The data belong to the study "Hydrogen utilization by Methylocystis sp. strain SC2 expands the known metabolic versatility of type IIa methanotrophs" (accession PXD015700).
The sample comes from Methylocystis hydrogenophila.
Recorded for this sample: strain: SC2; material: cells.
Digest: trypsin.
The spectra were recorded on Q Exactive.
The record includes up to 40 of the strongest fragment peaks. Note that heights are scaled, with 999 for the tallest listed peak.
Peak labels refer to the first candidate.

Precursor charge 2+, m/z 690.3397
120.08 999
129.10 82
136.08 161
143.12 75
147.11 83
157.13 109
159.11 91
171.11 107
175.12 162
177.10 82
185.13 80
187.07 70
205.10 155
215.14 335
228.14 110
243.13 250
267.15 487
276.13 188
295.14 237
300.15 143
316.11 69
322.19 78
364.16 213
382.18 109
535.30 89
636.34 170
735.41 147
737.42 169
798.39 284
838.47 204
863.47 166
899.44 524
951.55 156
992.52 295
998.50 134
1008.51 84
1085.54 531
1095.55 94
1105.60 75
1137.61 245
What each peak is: 175.12 is y1 +R; 322.19 is y2 +F; 798.39 is y7; 899.44 is y8 +T; 998.50 is y9 +V; 1085.54 is y10 +S; 295.14 is b2 +FF; 382.18 is b3 +S; 364.16 is b3-18; 267.15 is a2; 177.10 is int. FG-28; 205.10 is int. FG; 120.08 is imm(F)
Possible identities:
- FFSVTGNFGTFR, almost certain, 99%
Modifications: none
Molecular formula: C66H90N16O17
Calculated monoisotopic mass: 1378.6670 Da
Explained intensity: 51%
Cleavages seen: 6 of 11
Precursor neutral mass: 1378.665 Da
Stretches of unproven order: G6-T10